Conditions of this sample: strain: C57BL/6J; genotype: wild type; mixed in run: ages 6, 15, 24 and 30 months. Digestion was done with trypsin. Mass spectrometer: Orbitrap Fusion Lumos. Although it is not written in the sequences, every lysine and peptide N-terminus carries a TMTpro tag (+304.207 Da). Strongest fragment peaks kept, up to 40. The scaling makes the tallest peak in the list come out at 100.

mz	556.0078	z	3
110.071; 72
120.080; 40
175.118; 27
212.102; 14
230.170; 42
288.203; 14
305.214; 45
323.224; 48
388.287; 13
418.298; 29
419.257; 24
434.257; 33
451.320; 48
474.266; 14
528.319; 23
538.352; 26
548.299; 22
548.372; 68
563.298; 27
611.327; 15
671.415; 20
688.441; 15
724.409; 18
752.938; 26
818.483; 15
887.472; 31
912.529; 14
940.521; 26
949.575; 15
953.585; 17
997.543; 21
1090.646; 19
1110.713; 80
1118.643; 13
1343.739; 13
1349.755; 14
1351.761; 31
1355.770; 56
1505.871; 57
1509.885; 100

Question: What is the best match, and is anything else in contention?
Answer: INRFPWPK (confidence 99%)

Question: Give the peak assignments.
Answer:
120.080	Imm-F
305.214	intact tag
418.298	b1
451.320	y1
548.372	y2
671.415	b3-NH3
688.441	b3
818.483	b4-NH3
1090.646	a6
1118.643	b6